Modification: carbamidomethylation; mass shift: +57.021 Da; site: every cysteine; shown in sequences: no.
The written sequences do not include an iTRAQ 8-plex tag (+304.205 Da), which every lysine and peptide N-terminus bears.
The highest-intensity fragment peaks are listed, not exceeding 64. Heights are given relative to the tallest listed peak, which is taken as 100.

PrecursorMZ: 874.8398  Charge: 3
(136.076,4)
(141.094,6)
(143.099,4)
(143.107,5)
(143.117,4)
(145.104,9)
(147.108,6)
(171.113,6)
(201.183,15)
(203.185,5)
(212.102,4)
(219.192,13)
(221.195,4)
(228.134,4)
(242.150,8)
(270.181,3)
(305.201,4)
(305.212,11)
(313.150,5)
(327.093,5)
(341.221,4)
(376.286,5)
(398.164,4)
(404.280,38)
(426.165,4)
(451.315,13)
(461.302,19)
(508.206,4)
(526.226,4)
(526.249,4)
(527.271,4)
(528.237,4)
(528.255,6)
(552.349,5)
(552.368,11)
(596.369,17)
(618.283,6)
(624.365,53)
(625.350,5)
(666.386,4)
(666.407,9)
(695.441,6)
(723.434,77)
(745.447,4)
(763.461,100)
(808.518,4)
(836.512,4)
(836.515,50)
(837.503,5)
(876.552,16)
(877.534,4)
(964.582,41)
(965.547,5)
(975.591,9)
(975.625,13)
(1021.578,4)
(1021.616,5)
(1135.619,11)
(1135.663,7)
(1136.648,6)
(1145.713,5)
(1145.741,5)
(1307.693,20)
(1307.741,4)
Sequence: VGYVIQGNN[Deamidated]GVAGIVLPNTK (80%); VGYVIQGN[Deamidated]NGVAGIVLPNTK (10%)
The fragments leave the site open.
Protein: Cupin type-1 domain-containing protein (Ahy_A03g010686, A0A445DN63)
Protein positions: 116-135
Annotation for the first candidate:
y1 451.315
y2 552.368
y3 666.407
y4 763.461
y5 876.552
y6 975.625
y8 1145.713
b1 404.280
b2 461.302
b3 624.365
b4 723.434
b5 836.515
b6 964.582
b7 1021.616
b8 1135.663
b10 1307.693
y4-H2O 745.447
a1 376.286
a3 596.369
a4 695.441
a5 808.518
internal VA-CO 143.117
internal VA 171.113
internal PN 212.102
internal GVA 228.134
internal IQ 242.150
internal GIV 270.181
internal PNT 313.150
imm Y 136.076
intact tag 305.212

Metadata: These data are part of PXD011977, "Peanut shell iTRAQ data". The biological source of the sample is Arachis hypogaea. Sample details: run type: fraction series; material: shell; extract: high-pH reversed-phase peptide fraction; itraq channels: mixed treatment conditions. The protease here was trypsin. MS/MS acquired on TripleTOF 5600.